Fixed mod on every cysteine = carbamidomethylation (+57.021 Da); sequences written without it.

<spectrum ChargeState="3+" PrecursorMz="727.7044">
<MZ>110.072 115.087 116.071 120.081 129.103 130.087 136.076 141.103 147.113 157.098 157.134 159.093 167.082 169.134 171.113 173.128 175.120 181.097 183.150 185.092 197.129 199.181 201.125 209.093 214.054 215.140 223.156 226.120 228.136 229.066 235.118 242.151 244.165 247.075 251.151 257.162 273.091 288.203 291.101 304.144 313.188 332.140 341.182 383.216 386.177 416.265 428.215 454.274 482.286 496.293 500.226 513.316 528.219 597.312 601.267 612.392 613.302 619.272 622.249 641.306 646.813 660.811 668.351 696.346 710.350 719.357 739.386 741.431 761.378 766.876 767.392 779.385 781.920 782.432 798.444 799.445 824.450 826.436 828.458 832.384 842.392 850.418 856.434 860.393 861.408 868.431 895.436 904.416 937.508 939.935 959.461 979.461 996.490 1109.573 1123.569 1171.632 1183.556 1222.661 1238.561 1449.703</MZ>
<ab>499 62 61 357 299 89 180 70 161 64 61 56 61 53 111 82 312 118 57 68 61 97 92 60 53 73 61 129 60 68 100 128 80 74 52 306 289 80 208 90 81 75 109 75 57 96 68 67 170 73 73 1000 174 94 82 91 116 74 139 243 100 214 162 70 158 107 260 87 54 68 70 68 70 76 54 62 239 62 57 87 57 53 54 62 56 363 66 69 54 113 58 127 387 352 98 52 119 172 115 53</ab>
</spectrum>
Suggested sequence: (ac)-TM(ox)IQSPSGVILQEAADVHAR
Confidence: strong
Molecular formula: C92H153N27O32S; Calculated monoisotopic mass: 2180.0896 Da; Mass error: +0.8 ppm; Matched intensity: 33%; Source protein: Desmoplakin (DSP, P15924); Organism: Homo sapiens; Measured neutral mass: 2180.091 Da
Explained peaks: H immonium at 110.072, a1 at 116.071, y1 at 175.120, b2-H2O at 273.091, b2 at 291.101, int PSGV at 341.182, y3 at 383.216, b3-H2O at 386.177, y4 at 482.286, y5 at 597.312, b5-H2O at 601.267, b5 at 619.272, y6 at 668.351, y7 at 739.386, y15 2+ at 781.920, a8 at 832.384, y8-H2O at 850.418, b8 at 860.393, y8 at 868.431, b9 at 959.461, y9-NH3 at 979.461, y9 at 996.490, y10 at 1109.573, y11 at 1222.661

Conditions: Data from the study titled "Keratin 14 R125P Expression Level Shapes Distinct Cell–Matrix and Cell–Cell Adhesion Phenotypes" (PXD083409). The biological material was derived from Homo sapiens. The sample: material: integrin adhesion complexes from keratinocytes; time: 72 h culture; extract: DTBP-crosslinked integrin adhesion complex isolation, in-gel trypsin digestion. Digestion of the proteins employed trypsin. Mass spectrometer used: Q Exactive HF.